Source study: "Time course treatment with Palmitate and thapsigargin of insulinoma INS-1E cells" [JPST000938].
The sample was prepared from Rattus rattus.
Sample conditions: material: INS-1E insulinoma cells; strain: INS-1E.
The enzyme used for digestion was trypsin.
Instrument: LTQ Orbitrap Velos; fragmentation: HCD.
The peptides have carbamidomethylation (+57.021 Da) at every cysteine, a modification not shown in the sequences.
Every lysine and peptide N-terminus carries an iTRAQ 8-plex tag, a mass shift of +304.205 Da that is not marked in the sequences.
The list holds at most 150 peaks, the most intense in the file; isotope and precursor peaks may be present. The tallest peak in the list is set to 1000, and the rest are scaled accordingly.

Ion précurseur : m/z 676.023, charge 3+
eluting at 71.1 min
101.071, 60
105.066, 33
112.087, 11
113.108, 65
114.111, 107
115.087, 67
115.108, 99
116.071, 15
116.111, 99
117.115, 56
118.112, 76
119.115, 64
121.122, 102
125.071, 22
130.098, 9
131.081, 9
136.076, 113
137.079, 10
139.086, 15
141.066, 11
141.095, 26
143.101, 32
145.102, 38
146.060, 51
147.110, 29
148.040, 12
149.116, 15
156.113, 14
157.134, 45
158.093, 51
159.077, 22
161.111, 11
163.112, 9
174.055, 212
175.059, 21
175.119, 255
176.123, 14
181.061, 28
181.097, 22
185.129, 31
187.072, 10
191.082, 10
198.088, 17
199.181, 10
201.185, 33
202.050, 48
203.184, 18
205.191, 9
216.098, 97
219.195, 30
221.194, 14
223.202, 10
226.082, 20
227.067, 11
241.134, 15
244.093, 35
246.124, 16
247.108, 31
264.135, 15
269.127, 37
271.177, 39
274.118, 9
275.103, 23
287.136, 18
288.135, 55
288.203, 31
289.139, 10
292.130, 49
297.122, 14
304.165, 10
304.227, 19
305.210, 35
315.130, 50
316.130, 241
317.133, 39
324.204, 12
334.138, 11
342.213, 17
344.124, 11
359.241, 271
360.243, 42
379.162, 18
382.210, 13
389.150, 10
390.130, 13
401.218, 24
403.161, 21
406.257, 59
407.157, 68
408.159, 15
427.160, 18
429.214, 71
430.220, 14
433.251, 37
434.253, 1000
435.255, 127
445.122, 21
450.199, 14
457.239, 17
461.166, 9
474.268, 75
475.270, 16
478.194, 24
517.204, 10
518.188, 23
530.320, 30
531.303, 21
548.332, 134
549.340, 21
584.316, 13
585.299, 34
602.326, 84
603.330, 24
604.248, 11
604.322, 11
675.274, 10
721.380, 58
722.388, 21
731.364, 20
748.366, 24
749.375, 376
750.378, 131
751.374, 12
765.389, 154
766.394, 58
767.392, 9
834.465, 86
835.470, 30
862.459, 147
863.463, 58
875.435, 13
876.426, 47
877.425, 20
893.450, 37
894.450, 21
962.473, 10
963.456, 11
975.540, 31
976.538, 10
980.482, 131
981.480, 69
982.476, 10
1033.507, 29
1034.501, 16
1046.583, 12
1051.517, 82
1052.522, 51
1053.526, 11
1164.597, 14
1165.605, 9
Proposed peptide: EPW(diox)LLASQYQDAIR
P(correct): 85%
Modifications: dioxidation on W3; Calculated mass: 2025.0474 Da; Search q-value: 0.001; Observed mass: 2025.047 Da; Order not fixed by the main ion series: none
Labelled peaks:
  101.071 immonium Q
  112.087 immonium R-NH3
  113.108 tag reporter
  114.111 tag reporter
  115.108 tag reporter
  116.111 tag reporter
  117.115 tag reporter
  118.112 tag reporter
  119.115 tag reporter
  121.122 tag reporter
  131.081 int AS-CO
  136.076 immonium Y
  137.079 immonium Y M+1
  141.066 int AS-H2O
  157.134 int LA-CO
  158.093 y1-NH3
  159.077 int AS
  175.119 y1
  176.123 y1 M+1
  185.129 int LA
  187.072 int DA
  198.088 int SQ-H2O
  216.098 int SQ
  244.093 int QD
  264.135 int QY-CO
  269.127 int ASQ-H2O
  271.177 y2-NH3
  287.136 int ASQ
  288.135 int PW(diox)-CO
  288.203 y2
  289.139 int PW(diox)-CO M+1
  292.130 int QY
  305.210 whole tag
  315.130 int QDA
  316.130 int PW(diox)
  317.133 int PW(diox) M+1
  342.213 y3-NH3
  359.241 y3
  360.243 y3 M+1
  379.162 int SQY
  406.257 a1
  407.157 int YQD
  408.159 int YQD M+1
  429.214 int PW(diox)L
  430.220 int PW(diox)L M+1
  434.253 b1
  435.255 b1 M+1
  450.199 int ASQY
  457.239 y4-NH3
  474.268 y4
  475.270 y4 M+1
  478.194 int YQDA
  531.303 b2
  584.316 y5-H2O
  585.299 y5-NH3
  602.326 y5
  603.330 y5 M+1
  721.380 a3
  722.388 a3 M+1
  731.364 b3-H2O
  749.375 b3
  750.378 b3 M+1
  751.374 b3 M+2
  765.389 y6
  766.394 y6 M+1
  767.392 y6 M+2
  834.465 a4
  835.470 a4 M+1
  862.459 b4
  863.463 b4 M+1
  875.435 y7-H2O
  876.426 y7-NH3
  877.425 y7-NH3 M+1
  893.450 y7
  894.450 y7 M+1
  962.473 y8-H2O
  963.456 y8-NH3
  975.540 b5
  976.538 b5 M+1
  980.482 y8
  981.480 y8 M+1
  982.476 y8 M+2
  1033.507 y9-H2O
  1034.501 y9-H2O M+1
  1046.583 b6
  1051.517 y9
  1052.522 y9 M+1
  1053.526 y9 M+2
  1164.597 y10
  1165.605 y10 M+1